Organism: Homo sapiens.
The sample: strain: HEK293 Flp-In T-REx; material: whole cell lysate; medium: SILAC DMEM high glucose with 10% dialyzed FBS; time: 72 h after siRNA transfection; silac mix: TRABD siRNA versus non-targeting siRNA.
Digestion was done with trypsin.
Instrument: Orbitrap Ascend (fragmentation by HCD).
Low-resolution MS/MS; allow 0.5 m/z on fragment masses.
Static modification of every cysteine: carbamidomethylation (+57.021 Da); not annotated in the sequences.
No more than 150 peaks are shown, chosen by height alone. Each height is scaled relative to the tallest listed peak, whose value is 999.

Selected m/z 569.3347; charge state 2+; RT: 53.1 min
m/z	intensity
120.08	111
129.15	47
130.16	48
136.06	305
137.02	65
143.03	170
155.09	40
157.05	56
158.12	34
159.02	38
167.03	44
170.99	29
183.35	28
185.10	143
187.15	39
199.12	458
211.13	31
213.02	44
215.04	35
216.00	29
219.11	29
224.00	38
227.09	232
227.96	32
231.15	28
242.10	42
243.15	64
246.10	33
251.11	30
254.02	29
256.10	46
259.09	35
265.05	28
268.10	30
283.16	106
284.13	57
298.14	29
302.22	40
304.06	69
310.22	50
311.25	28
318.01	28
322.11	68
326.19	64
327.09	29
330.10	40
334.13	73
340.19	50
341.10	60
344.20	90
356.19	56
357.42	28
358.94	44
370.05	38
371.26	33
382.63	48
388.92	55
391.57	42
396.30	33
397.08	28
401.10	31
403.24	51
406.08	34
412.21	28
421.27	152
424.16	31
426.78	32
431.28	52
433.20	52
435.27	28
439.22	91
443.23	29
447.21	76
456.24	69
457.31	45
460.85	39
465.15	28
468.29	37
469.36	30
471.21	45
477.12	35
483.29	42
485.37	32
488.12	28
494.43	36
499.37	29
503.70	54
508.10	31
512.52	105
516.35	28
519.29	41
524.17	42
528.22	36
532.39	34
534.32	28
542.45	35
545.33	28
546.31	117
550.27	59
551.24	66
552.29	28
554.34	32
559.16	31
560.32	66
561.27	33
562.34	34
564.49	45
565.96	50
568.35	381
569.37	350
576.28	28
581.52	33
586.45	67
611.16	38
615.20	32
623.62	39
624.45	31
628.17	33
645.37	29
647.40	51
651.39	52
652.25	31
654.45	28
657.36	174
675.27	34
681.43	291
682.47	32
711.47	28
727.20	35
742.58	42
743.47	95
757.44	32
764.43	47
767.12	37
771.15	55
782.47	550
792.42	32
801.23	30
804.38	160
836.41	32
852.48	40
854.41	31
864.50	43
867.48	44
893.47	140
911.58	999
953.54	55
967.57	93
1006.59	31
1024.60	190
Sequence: LLETLFVHR(+10)
Reliability: 99%
Modifications: a heavy SILAC label on R9
Formula: C47[13C]6H86N10[15N]4O13
Error: -2.9 ppm
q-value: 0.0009
Source protein: Very-long-chain enoyl-CoA reductase (TECR, Q9NZ01)
Observed mass: 1136.655 Da
Residues the ladder does not order: L5-F6
Fragment annotation: imm(F) 120.08; y1 185.10; a2 199.12; b2 227.09; y2 322.11; b3 356.19; y3 421.27; b4-H2O 439.22; y5 681.43; y5 isotope 682.47; y6-H2O 764.43; y6 782.47; y7-H2O 893.47; y7 911.58; b8 953.54; y8-H2O 1006.59; y8 1024.60